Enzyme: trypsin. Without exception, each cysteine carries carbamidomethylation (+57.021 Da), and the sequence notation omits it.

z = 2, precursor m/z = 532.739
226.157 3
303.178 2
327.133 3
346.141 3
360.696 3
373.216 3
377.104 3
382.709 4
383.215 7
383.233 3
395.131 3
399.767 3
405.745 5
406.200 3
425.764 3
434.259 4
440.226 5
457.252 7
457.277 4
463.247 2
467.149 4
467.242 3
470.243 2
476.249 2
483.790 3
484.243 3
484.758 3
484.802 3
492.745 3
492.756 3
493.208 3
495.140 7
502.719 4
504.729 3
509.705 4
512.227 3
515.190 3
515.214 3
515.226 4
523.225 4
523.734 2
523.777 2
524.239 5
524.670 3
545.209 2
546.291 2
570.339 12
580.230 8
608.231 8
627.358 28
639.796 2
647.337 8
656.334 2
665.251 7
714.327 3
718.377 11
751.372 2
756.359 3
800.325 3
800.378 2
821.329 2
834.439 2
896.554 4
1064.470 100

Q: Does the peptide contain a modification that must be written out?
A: Yes. Mods: phosphorylation on Y2.

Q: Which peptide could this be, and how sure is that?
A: GY(+79.97)HGLGPQR (very strong, 99%)

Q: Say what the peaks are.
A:
y2 303.178
y4 457.252
y5 570.339
y6 627.358
y7(2+) 382.709
b4 495.140
b5 608.231
b6 665.251
y4-NH3 440.226
a5 580.230
parent-H2O(2+) 523.734
parent 1064.470